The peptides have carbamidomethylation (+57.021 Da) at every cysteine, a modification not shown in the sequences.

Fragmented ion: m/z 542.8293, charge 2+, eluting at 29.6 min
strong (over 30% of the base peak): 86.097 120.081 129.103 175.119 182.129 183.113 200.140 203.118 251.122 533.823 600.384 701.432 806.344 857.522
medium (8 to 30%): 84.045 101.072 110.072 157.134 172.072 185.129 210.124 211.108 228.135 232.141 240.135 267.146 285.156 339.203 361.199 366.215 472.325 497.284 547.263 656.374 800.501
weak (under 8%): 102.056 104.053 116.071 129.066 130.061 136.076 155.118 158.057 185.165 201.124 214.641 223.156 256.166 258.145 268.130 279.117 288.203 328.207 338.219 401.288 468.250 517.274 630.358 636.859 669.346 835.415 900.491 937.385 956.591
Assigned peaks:
- y1, 175.119
- y2, 288.203
- y3, 401.288
- y4, 472.325
- y6, 600.384
- y7, 701.432
- y8, 800.501
- y9, 857.522
- y10, 956.591
- b2, 228.135
- b3, 285.156
- b2-H2O, 210.124
- b2-NH3, 211.108
- b3-H2O, 267.146
- b3-NH3, 268.130
- b4-H2O, 366.215
- b5-NH3, 468.250
- a1, 101.072
- a2, 200.140
- prec-H2O^2, 533.823
- GA internal, 129.066
- AL-CO internal, 157.134
- VT-H2O internal, 183.113
- AL internal, 185.129
- VT internal, 201.124
- GVT-H2O internal, 240.135
- VGV internal, 256.166
- GVT internal, 258.145
- Imm-Q-NH3, 84.045
- Imm-L/I, 86.097
Proposed sequence: QVGVTGAALLR (confidence 99%)
Modified residues: none | Calculated monoisotopic mass: 1083.6400 Da | Mass error: +3.7 ppm | Intensity explained: 58% | Bonds covered: 9 of 10 | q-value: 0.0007 | Measured neutral mass: 1083.644 Da

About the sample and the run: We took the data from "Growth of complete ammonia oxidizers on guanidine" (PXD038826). Sampled organism(s): Candidatus Nitrospira inopinata. The protein sample was treated with trypsin for digestion. For these measurements the instrument was Q Exactive HF and fragmentation was done by HCD.